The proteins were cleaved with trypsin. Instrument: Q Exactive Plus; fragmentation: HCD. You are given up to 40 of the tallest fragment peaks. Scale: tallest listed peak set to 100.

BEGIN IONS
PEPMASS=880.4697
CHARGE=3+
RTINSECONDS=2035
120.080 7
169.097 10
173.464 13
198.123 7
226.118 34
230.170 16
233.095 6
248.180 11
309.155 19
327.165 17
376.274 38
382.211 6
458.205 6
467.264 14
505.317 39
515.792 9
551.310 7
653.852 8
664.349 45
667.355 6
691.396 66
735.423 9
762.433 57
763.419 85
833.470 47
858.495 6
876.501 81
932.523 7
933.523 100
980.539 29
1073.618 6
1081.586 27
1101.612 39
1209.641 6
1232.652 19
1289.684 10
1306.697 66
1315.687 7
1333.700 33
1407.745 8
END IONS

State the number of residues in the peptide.
The peptide has 20 residues.

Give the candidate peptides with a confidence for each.
  [TMT6plex]-AFSEVLGPAMTPQTFAAWEK[TMT6plex] (prob. 0.99)

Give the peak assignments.
y1 376.274 | y2 505.317 | y3 691.396 | y4 762.433 | y5 833.470 | y6 980.539 | y7 1081.586 | y8 1209.641 | y9 1306.697 | y9++ 653.852 | y10 1407.745 | b4 664.349 | b5 763.419 | b6 876.501 | b7 933.523 | b9 1101.612 | b10 1232.652 | b11 1333.700 | b6-H2O 858.495 | b11-H2O 1315.687 | a5 735.423 | a9 1073.618 | PA internal 169.097 | PQ-CO internal 198.123 | PQ internal 226.118 | MT internal 233.095 | TPQ-H2O internal 309.155 | TPQ internal 327.165 | MTPQ internal 458.205 | immonium F 120.080 | whole tag 230.170

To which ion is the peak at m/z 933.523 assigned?
At m/z 933.523: b7, corresponding to the first 7 residues (AFSEVLG), charge 1+.

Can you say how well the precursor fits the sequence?
The calculated m/z equals 880.4696; accordingly, the error equals +0.1 ppm.

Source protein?
nitric oxide dioxygenase (CTHT_0058780, G0SCY1, Chaetomium thermophilum), residues 106 to 125.

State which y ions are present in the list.
y1, y2, y3, y4, y5, y6, y7, y8, y9 and y10.